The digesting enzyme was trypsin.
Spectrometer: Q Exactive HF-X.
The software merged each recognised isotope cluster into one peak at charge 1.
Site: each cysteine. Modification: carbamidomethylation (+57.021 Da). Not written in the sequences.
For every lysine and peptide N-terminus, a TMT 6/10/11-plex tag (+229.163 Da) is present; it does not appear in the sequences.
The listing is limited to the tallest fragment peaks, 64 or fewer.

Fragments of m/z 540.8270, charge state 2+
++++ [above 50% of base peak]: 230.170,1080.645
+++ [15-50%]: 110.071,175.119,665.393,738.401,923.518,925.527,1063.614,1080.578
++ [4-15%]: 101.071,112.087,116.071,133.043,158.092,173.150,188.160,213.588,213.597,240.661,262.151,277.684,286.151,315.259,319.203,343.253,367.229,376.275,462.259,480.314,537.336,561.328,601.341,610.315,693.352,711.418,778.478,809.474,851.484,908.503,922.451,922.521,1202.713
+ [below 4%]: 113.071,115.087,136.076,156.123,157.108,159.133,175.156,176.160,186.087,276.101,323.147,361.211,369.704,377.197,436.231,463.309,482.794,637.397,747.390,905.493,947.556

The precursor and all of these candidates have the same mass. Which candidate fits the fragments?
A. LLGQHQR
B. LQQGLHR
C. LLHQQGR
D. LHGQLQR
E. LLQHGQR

Answer D: LHGQLQR.

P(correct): 98%
Annotated peaks: 1080.645 p | 230.170 tag ion | 175.119 y1 | 665.393 b4 | 110.071 imm H | 738.401 y6 | 343.253 b1 | 601.341 y5 | 158.092 y1-NH3 | 315.259 a1 | 112.087 imm R-NH3 | 480.314 b2 | 101.071 imm Q | 537.336 b3 | 286.151 y2-NH3 | 778.478 b5 | 323.147 internal HGQ | 637.397 a4 | 369.704 y6²⁺ | 157.108 y1-H2O | 436.231 internal HGQL